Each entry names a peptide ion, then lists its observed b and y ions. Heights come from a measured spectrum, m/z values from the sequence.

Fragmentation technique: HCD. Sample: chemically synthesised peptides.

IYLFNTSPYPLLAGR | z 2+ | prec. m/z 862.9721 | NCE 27
175.119 1 y1
232.140 9 y2
277.155 53 b2
303.178 11 y3
390.239 31 b3
416.262 5 y4
443.761 1 y8++
487.277 1 y9++
529.346 1 y5
537.307 5 b4
594.822 1 y11++
626.398 21 y6
651.350 5 b5
668.356 3 y12++
724.898 4 y13++
752.398 5 b6
789.462 4 y7
806.430 2 y14++
839.430 3 b7
886.515 100 y8
973.547 53 y9
1074.594 30 y10
1099.546 1 b9
1188.637 37 y11
1309.683 1 b11
1335.706 22 y12
1422.767 1 b12
1448.790 6 y13
1493.804 1 b13

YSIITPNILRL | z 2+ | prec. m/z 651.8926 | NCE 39
132.102 1 y1
251.103 36 b2
288.203 7 y2
363.237 10 y6++
364.187 7 b3
401.287 7 y3
413.761 2 y7++
514.371 4 y4
628.414 7 y5
725.467 100 y6
826.515 90 y7
939.599 72 y8
1052.683 15 y9
1139.715 13 y10

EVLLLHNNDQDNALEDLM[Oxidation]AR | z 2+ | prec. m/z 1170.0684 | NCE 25
175.119 22 y1
342.202 23 b3
455.286 49 b4
506.276 86 y4
568.370 24 b5
621.302 42 y5
705.429 42 b6
750.345 21 y6
819.472 21 b7
863.429 18 y7
886.387 100 y15++
942.929 49 y16++
999.471 43 y17++
1047.494 17 b18++
1048.509 82 y9
1048.542 82 b9
1056.013 36 y18++
1176.601 17 b10
1291.595 75 y11
1520.665 14 y13
1634.708 29 y14
1718.834 14 b15
1771.766 34 y15
1833.861 27 b16
1884.850 21 y16

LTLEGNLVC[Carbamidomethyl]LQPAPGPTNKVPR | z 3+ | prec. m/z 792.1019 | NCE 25
175.119 7 y1
215.139 100 b2
272.172 27 y2
328.223 8 b3
371.240 9 y3
406.243 5 y7++
457.266 28 b4
483.280 97 y9++
567.325 74 y11++
628.330 8 b6
631.354 15 y12++
687.896 20 y13++
741.414 21 b7
767.912 93 y14++
817.446 93 y15++
840.483 10 b8
868.500 7 y8
873.988 31 y16++
931.009 28 y17++
959.520 92 y18++
965.553 93 y9
1000.513 14 b9
1024.041 79 y19++
1080.583 34 y20++
1133.643 82 y11
1241.656 9 b11
1261.701 7 y12
1534.816 6 y14

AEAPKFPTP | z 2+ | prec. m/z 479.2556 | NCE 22
116.071 100 y1
201.087 85 b2
272.124 27 b3
371.200 28 b7++
379.216 27 y7++
421.724 33 b8++
686.387 52 y6
757.424 59 y7
842.441 96 b8

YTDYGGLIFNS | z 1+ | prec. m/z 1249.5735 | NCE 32
220.093 21 y2
265.118 33 b2
367.161 31 y3
380.145 100 b3
480.245 4 y4
543.209 10 b4
600.230 11 b5
657.251 61 b6
770.336 98 b7
883.420 17 b8

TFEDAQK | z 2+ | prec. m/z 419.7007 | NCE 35
147.113 39 y1
249.123 38 b2
275.171 23 y2
346.208 48 y3
369.177 3 y6++
461.235 41 y4
590.278 100 y5
737.346 25 y6

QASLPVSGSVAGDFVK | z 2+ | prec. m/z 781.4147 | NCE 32
147.113 4 y1
200.103 31 b2
246.181 2 y2
287.135 21 b3
393.250 5 y3
400.219 7 b4
497.272 1 b5
508.277 2 y4
565.298 7 y5
581.809 16 y12++
636.335 10 y6
638.351 4 y13++
735.404 3 y7
822.436 4 y8
879.457 12 y9
966.489 31 y10
1065.557 8 y11
1162.610 100 y12
1275.694 5 y13
1362.726 10 y14
1433.763 1 y15